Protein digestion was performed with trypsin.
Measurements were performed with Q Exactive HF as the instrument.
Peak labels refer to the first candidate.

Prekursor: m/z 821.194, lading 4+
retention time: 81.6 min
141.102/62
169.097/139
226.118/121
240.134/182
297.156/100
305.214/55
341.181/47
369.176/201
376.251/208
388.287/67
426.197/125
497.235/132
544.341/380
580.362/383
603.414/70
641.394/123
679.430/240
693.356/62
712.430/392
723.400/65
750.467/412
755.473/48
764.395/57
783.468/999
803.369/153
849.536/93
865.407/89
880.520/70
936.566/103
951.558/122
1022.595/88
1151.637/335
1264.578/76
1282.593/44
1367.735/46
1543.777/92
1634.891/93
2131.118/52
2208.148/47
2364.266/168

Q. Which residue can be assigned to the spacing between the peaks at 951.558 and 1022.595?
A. The two peaks differ by 71.037; this matches alanine (A), residue mass 71.037.

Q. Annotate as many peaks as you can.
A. 580.362 (y2 +K[+304.2071]E) | 679.430 (y3 +V) | 750.467 (y4 +A) | 849.536 (y5 +V) | 936.566 (y6 +S) | 1367.735 (y10) | 1634.891 (y13 +PVA) | 2131.118 (y18) | 376.251 (b1 +[+304.2071]-A) | 544.341 (b3 +PA) | 641.394 (b4 +P) | 712.430 (b5 +A) | 783.468 (b6 +A) | 880.520 (b7 +P) | 951.558 (b8 +A) | 1022.595 (b9 +A) | 1151.637 (b10 +E) | 755.473 (a6) | 141.102 (int(PA-CO)) | 169.097 (int(PA)) | 226.118 (int(PQ)) | 240.134 (int(APA)) | 297.156 (int(PQA)) | 369.176 (int(PAAE)) | 426.197 (int(AEPQ)) | 497.235 (int(PQAEA)) | 603.414 (int(AVK[+304.2071])) | 305.214 (cleaved tag)

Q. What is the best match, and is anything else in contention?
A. [+304.2071]-APAPAAPAAEPQAEAPVASSEQSVAVK[+304.2071]E
Assignment confidence: confident, 99%
Also possible: none in contention

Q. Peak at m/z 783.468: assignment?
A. The identity of the m/z 783.468 peak is b6: the first 6 residues (APAPAA), charge 1+.

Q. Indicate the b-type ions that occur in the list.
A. b1, b3, b4, b5, b6, b7, b8, b9 and b10.